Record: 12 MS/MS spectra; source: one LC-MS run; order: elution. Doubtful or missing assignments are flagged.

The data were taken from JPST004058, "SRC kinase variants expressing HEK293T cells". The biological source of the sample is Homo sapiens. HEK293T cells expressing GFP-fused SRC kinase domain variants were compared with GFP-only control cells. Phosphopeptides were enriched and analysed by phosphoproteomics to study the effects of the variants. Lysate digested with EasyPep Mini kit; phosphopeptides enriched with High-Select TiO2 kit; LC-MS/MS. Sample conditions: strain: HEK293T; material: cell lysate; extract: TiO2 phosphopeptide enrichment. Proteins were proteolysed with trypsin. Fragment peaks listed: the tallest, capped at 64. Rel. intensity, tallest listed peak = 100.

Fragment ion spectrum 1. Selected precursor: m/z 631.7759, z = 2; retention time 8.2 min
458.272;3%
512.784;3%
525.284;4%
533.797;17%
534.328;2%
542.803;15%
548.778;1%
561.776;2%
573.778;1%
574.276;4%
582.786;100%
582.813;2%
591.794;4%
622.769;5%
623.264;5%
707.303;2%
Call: S[Phospho]RSRAS[Phospho]PVSR
Confidence: outside chance, 30%
Lower-ranked matches: SRS[Phospho]RAS[Phospho]PVSR (outside chance, 20%); S[Phospho]RS[Phospho]RASPVSR (outside chance, 5%)
The site of the modification is ambiguous.
Ions assigned (best match): precursor-H3PO4^2+ at 582.786 | precursor-NH3^2+ at 623.264 | precursor-H2O^2+ at 622.769 | y4 at 458.272 | b6-H3PO4 at 707.303

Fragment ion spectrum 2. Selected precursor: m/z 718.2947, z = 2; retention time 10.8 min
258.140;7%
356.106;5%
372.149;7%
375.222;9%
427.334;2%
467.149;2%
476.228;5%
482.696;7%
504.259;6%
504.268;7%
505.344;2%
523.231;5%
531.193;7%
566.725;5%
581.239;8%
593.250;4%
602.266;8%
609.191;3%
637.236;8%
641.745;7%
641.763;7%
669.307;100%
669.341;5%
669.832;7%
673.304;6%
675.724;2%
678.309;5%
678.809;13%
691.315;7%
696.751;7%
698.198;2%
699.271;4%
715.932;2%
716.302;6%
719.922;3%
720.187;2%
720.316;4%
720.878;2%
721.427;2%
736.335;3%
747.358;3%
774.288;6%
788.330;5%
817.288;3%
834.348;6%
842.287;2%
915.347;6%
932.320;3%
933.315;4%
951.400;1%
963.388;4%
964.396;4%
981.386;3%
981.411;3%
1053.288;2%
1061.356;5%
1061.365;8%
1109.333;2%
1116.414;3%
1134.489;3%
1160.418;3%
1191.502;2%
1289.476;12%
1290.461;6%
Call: YRSDS[Phospho]QDEVEK
Confidence: uncertain, 50%
Lower-ranked matches: YRS[Phospho]DSQDEVEK (uncertain, 50%)
The site of the modification is ambiguous.
Ions assigned (best match): precursor-H3PO4^2+ at 669.307 | b10 at 1289.476 | y3 at 375.222 | y5-NH3 at 602.266 | y2-H2O at 258.140 | y4 at 504.268 | b7-H3PO4 at 834.348 | b8 at 1061.356 | b8-H3PO4 iso1 at 964.396 | b8-H3PO4 at 963.388 | b7 iso1 at 933.315 | y9 at 1116.414 | b7 at 932.320 | b9 at 1160.418 | b6 at 817.288 | y6 at 747.358 | b10-H3PO4 at 1191.502

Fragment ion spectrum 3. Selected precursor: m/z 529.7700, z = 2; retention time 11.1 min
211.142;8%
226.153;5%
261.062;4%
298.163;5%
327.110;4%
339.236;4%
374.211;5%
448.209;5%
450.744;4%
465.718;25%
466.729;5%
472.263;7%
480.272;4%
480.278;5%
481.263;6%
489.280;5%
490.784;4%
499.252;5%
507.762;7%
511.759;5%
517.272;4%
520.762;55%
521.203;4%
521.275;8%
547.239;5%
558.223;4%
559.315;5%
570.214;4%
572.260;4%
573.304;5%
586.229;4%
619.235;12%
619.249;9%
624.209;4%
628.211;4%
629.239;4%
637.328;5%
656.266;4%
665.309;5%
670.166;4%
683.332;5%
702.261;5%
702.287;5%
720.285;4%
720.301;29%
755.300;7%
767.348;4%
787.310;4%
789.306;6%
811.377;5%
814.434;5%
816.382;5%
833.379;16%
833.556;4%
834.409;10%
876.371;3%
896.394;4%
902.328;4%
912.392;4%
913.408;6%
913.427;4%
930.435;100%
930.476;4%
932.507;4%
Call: KPLTY[Phospho]QTK
Confidence: probable, 95%
Calculated monoisotopic mass: 1057.5209 Da
Ions assigned: y7 at 930.435 | precursor-H2O^2+ at 520.762 | y5 at 720.301 | y7^2+ at 465.718 | y6 at 833.379 | y4 at 619.249 | internal PL at 211.142 | y7-NH3 at 913.408 | b7-NH3^2+ at 448.209 | b2 at 226.153 | b6 at 811.377 | b5-H2O at 665.309 | y5-H2O at 702.287 | b3 at 339.236 | internal LTY[Phospho]Q at 586.229

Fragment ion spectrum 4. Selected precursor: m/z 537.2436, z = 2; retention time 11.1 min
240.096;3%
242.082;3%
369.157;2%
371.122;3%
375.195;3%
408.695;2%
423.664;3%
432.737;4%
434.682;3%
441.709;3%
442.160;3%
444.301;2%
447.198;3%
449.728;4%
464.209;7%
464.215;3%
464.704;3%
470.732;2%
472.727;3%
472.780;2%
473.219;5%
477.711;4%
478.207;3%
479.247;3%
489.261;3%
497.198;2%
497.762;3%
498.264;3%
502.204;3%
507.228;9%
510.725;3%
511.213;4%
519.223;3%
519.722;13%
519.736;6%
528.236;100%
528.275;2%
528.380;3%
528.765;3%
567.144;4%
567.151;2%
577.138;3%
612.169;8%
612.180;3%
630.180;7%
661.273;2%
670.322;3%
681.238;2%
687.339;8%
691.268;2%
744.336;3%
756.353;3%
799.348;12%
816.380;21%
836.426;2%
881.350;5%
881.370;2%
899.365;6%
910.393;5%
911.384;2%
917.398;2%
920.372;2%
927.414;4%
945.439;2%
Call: EQEY[Phospho]IRR
Confidence: secure, 99%
Calculated monoisotopic mass: 1072.4703 Da; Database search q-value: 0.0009
Ions assigned: precursor-H2O^2+ at 528.236 | y5 at 816.380 | y5-NH3 at 799.348 | y4 at 687.339 | b4-H2O at 612.169 | y6-NH3^2+ at 464.209 | b4 at 630.180 | b6 at 899.365 | b6-H2O at 881.350 | y6-NH3 at 927.414 | b2-H2O at 240.096 | y6^2+ at 472.727 | y3 at 444.301 | y5^2+ at 408.695

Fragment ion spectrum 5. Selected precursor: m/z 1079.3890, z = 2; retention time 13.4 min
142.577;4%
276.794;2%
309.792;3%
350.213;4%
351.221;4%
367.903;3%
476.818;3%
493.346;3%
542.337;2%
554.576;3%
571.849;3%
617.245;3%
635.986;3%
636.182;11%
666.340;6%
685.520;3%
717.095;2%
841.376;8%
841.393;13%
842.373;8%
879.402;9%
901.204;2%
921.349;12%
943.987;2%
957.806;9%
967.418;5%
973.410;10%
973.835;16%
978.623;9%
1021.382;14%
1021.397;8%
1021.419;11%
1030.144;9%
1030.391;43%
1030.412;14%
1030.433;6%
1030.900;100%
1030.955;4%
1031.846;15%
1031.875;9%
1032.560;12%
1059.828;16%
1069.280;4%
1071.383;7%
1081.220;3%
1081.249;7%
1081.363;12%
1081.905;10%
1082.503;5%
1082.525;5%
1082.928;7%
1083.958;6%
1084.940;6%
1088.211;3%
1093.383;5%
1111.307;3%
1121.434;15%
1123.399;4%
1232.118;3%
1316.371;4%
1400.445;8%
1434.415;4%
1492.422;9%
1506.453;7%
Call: HIVS[Phospho]NDSSDS[Phospho]DDESHEPK
Confidence: outside chance, 15%
Lower-ranked matches: HIVSNDS[Phospho]SDS[Phospho]DDESHEPK (outside chance, 10%); HIVSNDSS[Phospho]DS[Phospho]DDESHEPK (outside chance, 10%); HIVS[Phospho]NDSSDSDDES[Phospho]HEPK (outside chance, 5%)
The site of the modification is ambiguous.
Ions assigned (best match): precursor-H3PO4^2+ iso1 at 1030.900 | precursor-H3PO4^2+ at 1030.391 | b16^2+ at 957.806 | y7 iso1 at 842.373 | y7 at 841.376 | b3 at 350.213 | y9 at 1123.399

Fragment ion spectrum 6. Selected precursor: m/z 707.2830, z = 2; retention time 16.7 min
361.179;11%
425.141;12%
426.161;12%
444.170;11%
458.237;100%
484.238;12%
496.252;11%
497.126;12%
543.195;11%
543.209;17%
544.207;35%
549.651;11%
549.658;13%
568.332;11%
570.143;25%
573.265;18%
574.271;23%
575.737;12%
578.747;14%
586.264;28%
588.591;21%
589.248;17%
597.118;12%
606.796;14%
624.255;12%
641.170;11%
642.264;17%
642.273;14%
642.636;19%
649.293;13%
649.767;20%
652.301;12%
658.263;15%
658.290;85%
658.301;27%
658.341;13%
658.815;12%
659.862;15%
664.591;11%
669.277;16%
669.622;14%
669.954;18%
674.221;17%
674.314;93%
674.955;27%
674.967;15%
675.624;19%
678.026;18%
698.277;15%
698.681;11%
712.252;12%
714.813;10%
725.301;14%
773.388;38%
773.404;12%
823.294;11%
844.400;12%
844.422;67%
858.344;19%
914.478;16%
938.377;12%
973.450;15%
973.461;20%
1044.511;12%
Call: SGS[Phospho]EEAVTDPGER
Confidence: favoured, 80%
Lower-ranked matches: S[Phospho]GSEEAVTDPGER (outside chance, 20%)
The site of the modification is ambiguous.
Ions assigned (best match): y4 at 458.237 | y6 at 674.314 | precursor-H3PO4^2+ at 658.290 | y8 at 844.422 | y7 at 773.388 | y11-H3PO4^2+ at 586.264 | b5 at 570.143 | y9 at 973.461 | b9-H3PO4 at 858.344 | y5 at 573.265 | b6-H3PO4 at 543.209 | precursor-H2O^2+ at 698.277 | b7-H3PO4 at 642.273 | internal S[Phospho]EEA at 497.126 | y3 at 361.179 | b8-H2O at 823.294 | b6 at 641.170

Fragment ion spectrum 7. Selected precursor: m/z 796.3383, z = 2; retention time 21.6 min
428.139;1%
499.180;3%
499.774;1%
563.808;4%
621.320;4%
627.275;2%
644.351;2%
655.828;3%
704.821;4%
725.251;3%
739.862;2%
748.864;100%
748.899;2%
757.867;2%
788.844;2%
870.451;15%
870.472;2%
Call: SAEDY[Phospho]NSSNALNVK
Confidence: outside chance, 25%
Lower-ranked matches: SAEDYNS[Phospho]SNALNVK (outside chance, 15%); SAEDYNSS[Phospho]NALNVK (outside chance, 15%); S[Phospho]AEDYNSSNALNVK (outside chance, 5%)
The site of the modification is ambiguous.
Ions assigned (best match): nothing assigned

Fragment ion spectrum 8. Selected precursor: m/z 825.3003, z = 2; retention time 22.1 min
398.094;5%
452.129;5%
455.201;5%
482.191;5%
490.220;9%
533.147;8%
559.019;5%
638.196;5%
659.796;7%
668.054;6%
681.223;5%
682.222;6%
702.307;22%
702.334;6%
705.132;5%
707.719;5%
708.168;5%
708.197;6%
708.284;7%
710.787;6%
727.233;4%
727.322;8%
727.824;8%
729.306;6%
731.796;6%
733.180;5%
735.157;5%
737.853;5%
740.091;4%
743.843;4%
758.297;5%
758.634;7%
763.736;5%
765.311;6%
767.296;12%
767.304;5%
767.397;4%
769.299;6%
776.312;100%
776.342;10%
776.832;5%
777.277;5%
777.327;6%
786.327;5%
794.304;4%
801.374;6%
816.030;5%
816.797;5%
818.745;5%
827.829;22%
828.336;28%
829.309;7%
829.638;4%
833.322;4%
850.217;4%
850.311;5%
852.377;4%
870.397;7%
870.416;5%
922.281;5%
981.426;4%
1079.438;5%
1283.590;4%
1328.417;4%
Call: HFS[Phospho]TES[Phospho]VPDEEGR
Confidence: favoured, 75%
Lower-ranked matches: HFST[Phospho]ES[Phospho]VPDEEGR (outside chance, 20%)
The site of the modification is ambiguous.
Ions assigned (best match): precursor-H3PO4^2+ at 776.312 | y6 at 702.307 | y4 at 490.220 | y8-H3PO4 at 870.397 | y7 at 801.374 | b5 at 682.222 | b7-H3PO4 at 850.311 | b4-H3PO4 at 455.201 | precursor-NH3^2+ at 816.797 | b3 at 452.129 | internal S[Phospho]TE at 398.094

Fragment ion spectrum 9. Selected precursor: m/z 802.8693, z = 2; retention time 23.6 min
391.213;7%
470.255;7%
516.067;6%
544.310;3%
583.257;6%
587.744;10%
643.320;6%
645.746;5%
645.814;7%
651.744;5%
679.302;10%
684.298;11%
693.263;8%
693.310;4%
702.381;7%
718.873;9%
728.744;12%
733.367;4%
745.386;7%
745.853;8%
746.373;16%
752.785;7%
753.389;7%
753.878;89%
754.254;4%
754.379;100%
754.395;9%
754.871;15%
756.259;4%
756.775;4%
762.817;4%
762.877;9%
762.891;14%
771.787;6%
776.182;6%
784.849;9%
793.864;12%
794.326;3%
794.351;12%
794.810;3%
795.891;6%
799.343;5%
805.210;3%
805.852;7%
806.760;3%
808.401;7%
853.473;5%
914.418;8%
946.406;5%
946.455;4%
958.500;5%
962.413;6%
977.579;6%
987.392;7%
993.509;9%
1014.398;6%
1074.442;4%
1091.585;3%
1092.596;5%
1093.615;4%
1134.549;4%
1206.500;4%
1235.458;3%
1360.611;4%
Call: RFS[Phospho]GTAVYENPQR
Confidence: uncertain, 50%
Lower-ranked matches: RFSGT[Phospho]AVYENPQR (outside chance, 30%); RFSGTAVY[Phospho]ENPQR (outside chance, 5%)
The site of the modification is ambiguous.
Ions assigned (best match): precursor-H3PO4^2+ iso1 at 754.379 | precursor-H3PO4^2+ at 753.878 | precursor-H2O^2+ at 793.864 | precursor-NH3^2+ at 794.351 | y5 at 643.320 | b8 at 962.413 | b7 at 799.343 | y10 at 1134.549 | b9-NH3 at 1074.442

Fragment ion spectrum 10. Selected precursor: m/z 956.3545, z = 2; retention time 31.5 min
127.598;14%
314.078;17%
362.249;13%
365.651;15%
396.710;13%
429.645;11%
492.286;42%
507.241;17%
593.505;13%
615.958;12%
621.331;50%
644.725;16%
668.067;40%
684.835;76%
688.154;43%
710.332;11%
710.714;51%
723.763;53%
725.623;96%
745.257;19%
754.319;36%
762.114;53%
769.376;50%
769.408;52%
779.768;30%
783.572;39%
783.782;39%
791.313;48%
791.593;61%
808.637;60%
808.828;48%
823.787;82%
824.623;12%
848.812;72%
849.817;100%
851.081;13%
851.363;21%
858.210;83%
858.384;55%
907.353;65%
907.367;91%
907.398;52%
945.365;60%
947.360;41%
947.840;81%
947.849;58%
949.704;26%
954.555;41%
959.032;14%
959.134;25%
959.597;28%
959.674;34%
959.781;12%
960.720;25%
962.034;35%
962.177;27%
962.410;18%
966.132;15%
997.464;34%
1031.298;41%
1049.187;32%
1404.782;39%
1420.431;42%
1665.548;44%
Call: S[Phospho]QHS[Phospho]SGNGNDFEMITK
Confidence: outside chance, 35%
Lower-ranked matches: SQHS[Phospho]S[Phospho]GNGNDFEMITK (outside chance, 25%); S[Phospho]QHSS[Phospho]GNGNDFEMITK (outside chance, 25%)
The site of the modification is ambiguous.
Ions assigned (best match): precursor-H3PO4^2+ at 907.367 | b7 at 858.210 | b14-H2O^2+ at 823.787 | precursor-NH3^2+ at 947.840 | b12^2+ at 710.714 | y5 at 621.331 | y14^2+ at 808.828 | y4 at 492.286 | b12 at 1420.431 | precursor-H2O^2+ at 947.360 | b14-H3PO4^2+ at 783.782 | y8 at 997.464

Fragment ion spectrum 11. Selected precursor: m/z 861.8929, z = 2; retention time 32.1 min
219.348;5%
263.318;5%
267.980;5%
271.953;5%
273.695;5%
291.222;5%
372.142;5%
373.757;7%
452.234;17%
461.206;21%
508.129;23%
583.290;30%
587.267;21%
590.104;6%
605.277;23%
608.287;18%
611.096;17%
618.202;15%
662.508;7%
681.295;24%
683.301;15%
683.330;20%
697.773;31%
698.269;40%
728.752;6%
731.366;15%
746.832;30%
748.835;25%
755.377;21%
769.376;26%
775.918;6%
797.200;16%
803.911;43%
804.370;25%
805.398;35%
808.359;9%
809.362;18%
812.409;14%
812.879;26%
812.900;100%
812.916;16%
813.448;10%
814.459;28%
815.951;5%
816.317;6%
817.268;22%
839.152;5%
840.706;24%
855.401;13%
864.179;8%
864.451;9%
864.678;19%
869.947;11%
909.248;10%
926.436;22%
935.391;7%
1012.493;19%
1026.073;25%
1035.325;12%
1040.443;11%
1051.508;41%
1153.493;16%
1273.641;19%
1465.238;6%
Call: DIYLS[Phospho]PDRTGSSFGK
Confidence: uncertain, 45%
Lower-ranked matches: DIY[Phospho]LSPDRTGSSFGK (outside chance, 10%)
The site of the modification is ambiguous.
Ions assigned (best match): precursor-H3PO4^2+ at 812.900 | y10 at 1051.508 | y14^2+ at 804.370 | y14-H3PO4^2+ at 755.377 | y7 at 683.330 | b8 at 1040.443

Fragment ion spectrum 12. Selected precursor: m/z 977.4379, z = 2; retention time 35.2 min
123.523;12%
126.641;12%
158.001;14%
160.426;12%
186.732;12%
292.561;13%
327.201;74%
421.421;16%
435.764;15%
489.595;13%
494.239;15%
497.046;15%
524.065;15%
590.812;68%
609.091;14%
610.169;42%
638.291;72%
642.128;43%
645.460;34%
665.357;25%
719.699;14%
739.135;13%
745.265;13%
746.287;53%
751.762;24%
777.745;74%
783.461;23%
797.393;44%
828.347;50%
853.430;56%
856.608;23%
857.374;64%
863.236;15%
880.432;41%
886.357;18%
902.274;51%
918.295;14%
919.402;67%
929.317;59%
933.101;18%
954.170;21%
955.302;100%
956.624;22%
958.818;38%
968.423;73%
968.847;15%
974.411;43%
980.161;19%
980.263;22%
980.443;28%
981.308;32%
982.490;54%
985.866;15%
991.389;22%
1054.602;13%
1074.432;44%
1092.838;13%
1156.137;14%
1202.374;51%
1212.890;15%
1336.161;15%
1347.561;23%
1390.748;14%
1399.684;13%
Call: LQHDLSWTPY[Phospho]EDIEK
Confidence: uncertain, 60%
Ions assigned: precursor-H2O^2+ at 968.423 | y8 at 1074.432 | b7 at 880.432 | y10 at 1347.561 | b4 at 494.239